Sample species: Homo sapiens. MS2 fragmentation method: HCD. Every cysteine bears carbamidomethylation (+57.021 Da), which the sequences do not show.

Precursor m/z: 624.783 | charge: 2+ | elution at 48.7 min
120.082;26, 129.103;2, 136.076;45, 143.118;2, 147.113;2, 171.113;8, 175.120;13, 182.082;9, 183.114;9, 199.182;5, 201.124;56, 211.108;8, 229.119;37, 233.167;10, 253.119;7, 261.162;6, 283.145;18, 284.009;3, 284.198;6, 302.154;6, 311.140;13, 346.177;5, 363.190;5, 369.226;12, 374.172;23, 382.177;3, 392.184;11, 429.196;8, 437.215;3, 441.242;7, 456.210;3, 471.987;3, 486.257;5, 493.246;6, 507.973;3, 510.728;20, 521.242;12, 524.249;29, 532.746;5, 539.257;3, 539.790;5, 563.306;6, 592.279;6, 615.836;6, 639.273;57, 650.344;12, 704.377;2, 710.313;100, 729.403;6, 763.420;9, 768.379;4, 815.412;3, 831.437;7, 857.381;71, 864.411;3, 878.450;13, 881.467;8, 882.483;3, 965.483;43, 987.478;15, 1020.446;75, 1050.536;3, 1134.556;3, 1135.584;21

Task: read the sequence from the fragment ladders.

The precursor appears at m/z 624.783 with charge 2+; its neutral mass is 1247.551 Da.

y ladder from the C-terminus, baseline water + proton = 19.018:
y1 175.120: +156.102 = R
y3 437.215: +262.095 = a gap consistent with D + F, or M + M
y4 524.249: +87.034 = S
y5 639.273: +115.024 = D
y6 710.313: +71.040 = A
y7 857.381: +147.068 = F
y8 1020.446: +163.065 = Y
Last y -> MH+ (whole peptide): 228.11 = a gap consistent with D + L/I, or E + V, or M + P

b ions read from the N-terminal end; the starting point is a proton (1.007):
b2 229.119: +228.112 = a gap consistent with D + L/I, or E + V, or M + P
b3 392.184: +163.065 = Y
b4 539.257: +147.073 = F

Reading, N- to C-terminus: {228.112}YFADS{262.095}R (unresolved stretches are given as masses).

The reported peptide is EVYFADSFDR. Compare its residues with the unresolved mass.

EV weighs 228.111, for the gap of 228.112.
FD weighs 262.095, for the gap of 262.095.
Its calculated mass is 1247.546 Da, and the precursor gives 1247.551.

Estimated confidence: almost certain
Fragment ions:
710.313,y6
1020.446,y8
857.381,y7
639.273,y5
201.124,a2
136.076,immonium Y
229.119,b2
524.249,y4
120.082,immonium F
374.172,b3-H2O
510.728,y8^2
311.140,y5-H2O^2
175.120,y1
521.242,b4-H2O
392.184,b3
211.108,b2-H2O
429.196,y7^2
592.279,b5-H2O
437.215,y3
382.177,int. YFA
539.257,b4